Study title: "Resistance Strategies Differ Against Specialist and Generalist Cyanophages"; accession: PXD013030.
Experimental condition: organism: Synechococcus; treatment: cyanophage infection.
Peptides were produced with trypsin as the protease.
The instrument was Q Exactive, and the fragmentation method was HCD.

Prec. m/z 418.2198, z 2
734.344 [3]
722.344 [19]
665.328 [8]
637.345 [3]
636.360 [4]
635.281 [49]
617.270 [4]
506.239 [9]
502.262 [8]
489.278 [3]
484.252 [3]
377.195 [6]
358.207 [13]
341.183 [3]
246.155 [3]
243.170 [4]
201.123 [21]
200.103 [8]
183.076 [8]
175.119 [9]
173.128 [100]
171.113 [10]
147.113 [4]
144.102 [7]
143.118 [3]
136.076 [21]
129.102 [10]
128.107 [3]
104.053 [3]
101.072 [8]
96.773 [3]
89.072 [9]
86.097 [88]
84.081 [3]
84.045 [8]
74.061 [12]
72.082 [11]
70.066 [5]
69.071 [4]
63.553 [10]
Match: IGYGSPNK, 99%
Molecular formula: C37H58N10O12
Calculated mass: 834.4236 Da
Bond coverage: 5 of 7
Peptide ends: one end was not made by the enzyme
Identified fragments: 70.066 is P immonium, 84.081 is K-NH3 immonium, 86.097 is L/I immonium, 129.102 is y1-H2O, 136.076 is Y immonium, 143.118 is a2, 147.113 is y1, 171.113 is b2, 341.183 is y3-NH3, 358.207 is y3, 484.252 is y5-H2O, 502.262 is y5, 665.328 is y6, 722.344 is y7